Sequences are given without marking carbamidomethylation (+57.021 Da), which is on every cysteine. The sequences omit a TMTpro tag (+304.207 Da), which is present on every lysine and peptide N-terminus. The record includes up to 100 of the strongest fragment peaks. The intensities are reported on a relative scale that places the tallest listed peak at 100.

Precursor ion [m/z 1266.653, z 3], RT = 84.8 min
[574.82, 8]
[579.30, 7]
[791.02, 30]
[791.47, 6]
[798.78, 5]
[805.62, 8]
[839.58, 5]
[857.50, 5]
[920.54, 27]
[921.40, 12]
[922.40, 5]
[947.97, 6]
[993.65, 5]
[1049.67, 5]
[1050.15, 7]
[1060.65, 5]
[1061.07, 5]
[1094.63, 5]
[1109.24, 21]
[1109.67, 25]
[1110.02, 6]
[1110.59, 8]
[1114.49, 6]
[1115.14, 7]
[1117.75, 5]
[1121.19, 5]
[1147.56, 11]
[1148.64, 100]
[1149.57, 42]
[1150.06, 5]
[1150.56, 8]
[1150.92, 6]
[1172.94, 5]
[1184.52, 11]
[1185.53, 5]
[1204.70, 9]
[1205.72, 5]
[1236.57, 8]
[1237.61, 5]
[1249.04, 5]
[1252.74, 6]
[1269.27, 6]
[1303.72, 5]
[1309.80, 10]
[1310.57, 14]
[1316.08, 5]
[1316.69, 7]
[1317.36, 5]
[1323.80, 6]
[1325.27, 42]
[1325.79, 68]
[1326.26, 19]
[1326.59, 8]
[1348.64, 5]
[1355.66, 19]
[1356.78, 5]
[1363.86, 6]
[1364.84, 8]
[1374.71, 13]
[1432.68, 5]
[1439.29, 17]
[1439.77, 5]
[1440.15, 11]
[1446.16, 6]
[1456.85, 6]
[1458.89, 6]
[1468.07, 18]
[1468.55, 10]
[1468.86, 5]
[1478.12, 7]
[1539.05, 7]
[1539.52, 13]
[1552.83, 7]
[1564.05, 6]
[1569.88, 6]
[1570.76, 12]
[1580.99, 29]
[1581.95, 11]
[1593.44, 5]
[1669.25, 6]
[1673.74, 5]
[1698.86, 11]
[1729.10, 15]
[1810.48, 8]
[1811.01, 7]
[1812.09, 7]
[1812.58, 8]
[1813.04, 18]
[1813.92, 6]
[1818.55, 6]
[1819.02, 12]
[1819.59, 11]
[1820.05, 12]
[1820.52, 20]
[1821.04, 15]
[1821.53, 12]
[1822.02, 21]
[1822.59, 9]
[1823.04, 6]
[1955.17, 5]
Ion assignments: 1184.52 is y10 | 1355.66 is y12 | 1456.85 is y13 | 1569.88 is y14 | 1698.86 is y15 | 1060.65 is y19 2+ | 1109.24 is y20 2+ | 1325.27 is y21 2+ | 1439.29 is y23 2+ | 805.62 is b4 | 920.54 is b5 | 1148.64 is b7 | 1580.99 is b8 | 791.02 is b8 2+ | 839.58 is b9 2+ | 993.65 is b12 2+ | 1050.15 is b13 2+ | 1539.05 is b22 2+ | 921.40 is b5 M+1 | 1149.57 is b7 M+1 | 1185.53 is y10 M+1 | 1356.78 is y12 M+1 | 1581.95 is b8 M+1
ID: RPSCDIDKPPPNIELTGNGYNELTGQFR picked at isotope +1
Estimated confidence: tentative
Close rivals: RPSCDIDKPPPN(+0.98)IELTGNGYNELTGQFR (doubtful); RPSCDIDKPPPNIELTGN(+0.98)GYNELTGQFR (doubtful)
Neutral mass: 3796.937 Da (M+1 peak)

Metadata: Sample: Macaca mulatta. Recorded for this sample: run type: fraction series; material: seminal fluid; mixed conditions: pre-THC, moderate THC, heavy THC and post-discontinuation samples plus pooled reference. Digestion enzyme: trypsin. For these measurements the instrument was Orbitrap Fusion. Fragment masses are of low resolution, good to about 0.5 m/z.